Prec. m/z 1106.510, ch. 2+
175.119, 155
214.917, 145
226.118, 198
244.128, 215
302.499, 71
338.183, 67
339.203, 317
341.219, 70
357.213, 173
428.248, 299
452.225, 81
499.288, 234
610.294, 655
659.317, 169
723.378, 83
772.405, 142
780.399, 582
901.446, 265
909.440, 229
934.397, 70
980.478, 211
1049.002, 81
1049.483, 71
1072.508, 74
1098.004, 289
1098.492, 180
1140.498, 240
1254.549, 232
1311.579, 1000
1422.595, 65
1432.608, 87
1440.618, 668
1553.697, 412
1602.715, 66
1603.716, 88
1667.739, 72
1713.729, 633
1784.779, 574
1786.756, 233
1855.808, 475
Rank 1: DKLAAC(cam)LEGNC(cam)AEGLGTNYR
Confidence: confident
Competing matches: none in contention
Mods: carbamidomethylation on C6 and carbamidomethylation on C11; Molecular formula: C90H146N28O33S2; Theoretical neutral mass: 2211.0049 Da; Share of listed intensity explained: 91%; Source protein: Prothrombin (F2, P00734); Residues: 98-117; Precursor neutral mass: 2211.005 Da; Stretches of unproven order: G16-T17
What each peak is:
175.119: y1
338.183: y2
452.225: y3
610.294: y5
723.378: y6
780.399: y7
909.440: y8
980.478: y9
1140.498: y10
1254.549: y11
1311.579: y12
1440.618: y13
1553.697: y14
1713.729: y15
1784.779: y16
1855.808: y17
1049.002: y19²⁺
244.128: b2
357.213: b3
428.248: b4
499.288: b5
659.317: b6
772.405: b7
901.446: b8
1072.508: b10
1432.608: b13
1602.715: b15
1422.595: y13-H2O
226.118: b2-H2O
339.203: b3-H2O
1098.004: precursor-NH3²⁺
1603.716: b15 isotope

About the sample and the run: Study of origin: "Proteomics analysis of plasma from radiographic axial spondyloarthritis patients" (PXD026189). Organism(s): Homo sapiens. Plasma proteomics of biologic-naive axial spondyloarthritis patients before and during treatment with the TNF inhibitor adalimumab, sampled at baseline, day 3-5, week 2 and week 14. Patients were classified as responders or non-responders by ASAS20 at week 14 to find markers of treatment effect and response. Conditions of this sample: material: depleted plasma; treatment: adalimumab; clinical group: axial spondyloarthritis, responder. The proteins had been digested by trypsin. Instrument used: Q Exactive HF.